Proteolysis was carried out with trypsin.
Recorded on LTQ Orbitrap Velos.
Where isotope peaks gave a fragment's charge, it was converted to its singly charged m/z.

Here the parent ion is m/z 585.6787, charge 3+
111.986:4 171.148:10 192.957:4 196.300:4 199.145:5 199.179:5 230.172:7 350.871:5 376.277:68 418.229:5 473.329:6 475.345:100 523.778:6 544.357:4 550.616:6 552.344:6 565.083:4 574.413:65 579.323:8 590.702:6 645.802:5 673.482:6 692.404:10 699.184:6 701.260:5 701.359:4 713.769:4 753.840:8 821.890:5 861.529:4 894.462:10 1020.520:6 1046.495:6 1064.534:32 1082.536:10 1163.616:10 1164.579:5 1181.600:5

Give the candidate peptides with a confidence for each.
ILQSHISDTSVVVK[+229.1629]
Estimated confidence: 0.99

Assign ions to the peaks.
376.277 [y1+], 475.345 [y2+], 574.413 [y3+], 673.482 [y4+], 579.323 [b5+], 692.404 [b6+], 894.462 [b8+], 1082.536 [b10+], 1181.600 [b11+], 1064.534 [b10-H2O+], 1163.616 [b11-H2O+], 1164.579 [b11-NH3+], 199.179 [a2+], 171.148 [internal-VV-CO], 199.145 [internal-VV], 230.172 [cleaved tag]

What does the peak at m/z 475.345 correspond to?
The ion y2+ gives the peak at m/z 475.345; it corresponds to the last 2 residues (VK), charge 1+.

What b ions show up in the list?
b5, b6, b8, b10 and b11.